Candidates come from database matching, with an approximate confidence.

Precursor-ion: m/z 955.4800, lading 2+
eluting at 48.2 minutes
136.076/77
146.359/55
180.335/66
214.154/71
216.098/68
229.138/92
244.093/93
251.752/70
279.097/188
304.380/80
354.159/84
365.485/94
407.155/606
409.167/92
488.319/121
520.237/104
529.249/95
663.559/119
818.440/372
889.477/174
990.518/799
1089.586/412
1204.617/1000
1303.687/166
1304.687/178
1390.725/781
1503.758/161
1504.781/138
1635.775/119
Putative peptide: YDQLSVN[Deamidated]VTASQDLLSR (confidence 0.99)
Formula: C81H132N22O31; Theoretical neutral mass: 1908.9429 Da; Bond coverage: 10 of 16; Source protein: Sialic acid-binding Ig-like lectin 12 (SIGLEC12, Q96PQ1); Precursor neutral mass: 1908.945 Da; Order not fixed by the main ion series: Y1-D2, S11-D13, L14-R17
Matched peaks: 1204.617 = y11, 990.518 = y9, 1390.725 = y13, 407.155 = b3, 1089.586 = y10, 818.440 = y7, 279.097 = b2, 1304.687 = y12+i, 889.477 = y8, 1303.687 = y12, 488.319 = y4, 520.237 = b4, 244.093 = int. DQ, 136.076 = imm(Y), 216.098 = int. SQ

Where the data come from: Organism(s): Homo sapiens. Enzyme: trypsin. The fragmentation method was HCD.